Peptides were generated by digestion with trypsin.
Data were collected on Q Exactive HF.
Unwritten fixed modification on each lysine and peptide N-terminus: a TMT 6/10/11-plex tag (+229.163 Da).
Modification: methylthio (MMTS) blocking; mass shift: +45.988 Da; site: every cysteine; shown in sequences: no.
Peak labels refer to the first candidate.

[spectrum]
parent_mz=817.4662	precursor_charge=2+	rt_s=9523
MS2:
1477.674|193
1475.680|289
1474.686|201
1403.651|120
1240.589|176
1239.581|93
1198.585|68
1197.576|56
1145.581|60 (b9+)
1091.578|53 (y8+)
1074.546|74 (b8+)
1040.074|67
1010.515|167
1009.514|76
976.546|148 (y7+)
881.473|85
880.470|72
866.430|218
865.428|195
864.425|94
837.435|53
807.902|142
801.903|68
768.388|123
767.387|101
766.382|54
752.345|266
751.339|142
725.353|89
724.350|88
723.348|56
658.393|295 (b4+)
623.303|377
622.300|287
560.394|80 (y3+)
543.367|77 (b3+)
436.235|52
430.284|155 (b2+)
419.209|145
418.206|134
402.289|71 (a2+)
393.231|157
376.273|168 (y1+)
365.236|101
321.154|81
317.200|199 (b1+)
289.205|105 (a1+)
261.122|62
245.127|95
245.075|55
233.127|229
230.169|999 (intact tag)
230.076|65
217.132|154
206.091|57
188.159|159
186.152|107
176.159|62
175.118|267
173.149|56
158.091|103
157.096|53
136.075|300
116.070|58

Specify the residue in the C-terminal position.
That is lysine (K).

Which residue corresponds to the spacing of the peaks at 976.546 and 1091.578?
A residue mass of 115.027, that of aspartate (D), matches the observed gap of 115.032.

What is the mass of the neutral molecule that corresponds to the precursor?
Neutral mass: 1632.918 Da; formula: (m/z − 1.00728) × 2.

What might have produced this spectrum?
SLLDASEEAIK
Est. probability: 90%
Alternative assignments: -

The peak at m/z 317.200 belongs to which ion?
You are looking at b1+ at m/z 317.200, which corresponds to the first residue (S), charge 1+.

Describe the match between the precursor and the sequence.
Theoretical m/z = 817.4743, thus error = -9.9 ppm.

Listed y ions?
y1, y3, y7 and y8.

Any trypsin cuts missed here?
None.